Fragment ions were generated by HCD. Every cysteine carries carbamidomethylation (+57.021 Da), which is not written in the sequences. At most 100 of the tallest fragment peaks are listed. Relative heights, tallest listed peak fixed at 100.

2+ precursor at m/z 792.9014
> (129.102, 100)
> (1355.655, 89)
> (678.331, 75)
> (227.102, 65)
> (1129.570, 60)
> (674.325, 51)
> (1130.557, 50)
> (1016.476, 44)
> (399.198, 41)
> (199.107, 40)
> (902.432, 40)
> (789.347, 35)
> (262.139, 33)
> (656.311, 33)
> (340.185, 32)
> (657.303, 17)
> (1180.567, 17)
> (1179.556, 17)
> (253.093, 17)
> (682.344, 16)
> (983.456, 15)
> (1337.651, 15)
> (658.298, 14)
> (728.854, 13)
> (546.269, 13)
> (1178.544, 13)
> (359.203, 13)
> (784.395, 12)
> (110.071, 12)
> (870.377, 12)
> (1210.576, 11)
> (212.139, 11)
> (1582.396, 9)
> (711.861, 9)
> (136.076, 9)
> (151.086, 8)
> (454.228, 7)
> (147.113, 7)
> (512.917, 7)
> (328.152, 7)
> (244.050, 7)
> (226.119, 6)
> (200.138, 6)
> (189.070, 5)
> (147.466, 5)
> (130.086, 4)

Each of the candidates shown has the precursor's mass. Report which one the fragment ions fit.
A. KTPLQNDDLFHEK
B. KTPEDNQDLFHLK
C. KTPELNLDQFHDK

It is C, KTPELNLDQFHDK.

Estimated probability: 99%
Identified fragments:
Imm-H 110.071
y1-H2O 129.102
y1-NH3 130.086
y1 147.113
int(TP) 199.107
b2-H2O 212.139
int(PE) 227.102
int(HD) 253.093
y2 262.139
int(TPE) 328.152
int(PEL) 340.185
y3 399.198
int(PELN) 454.228
y4 546.269
y5-H2O 656.311
y5-NH3 657.303
y5 674.325
y11++ 678.331
int(PELNLD) 682.344
y12++ 728.854
prec-NH3++ 784.395
y6 789.347
y7 902.432
y8 1016.476
y9 1129.570
y11-H2O 1337.651
y11 1355.655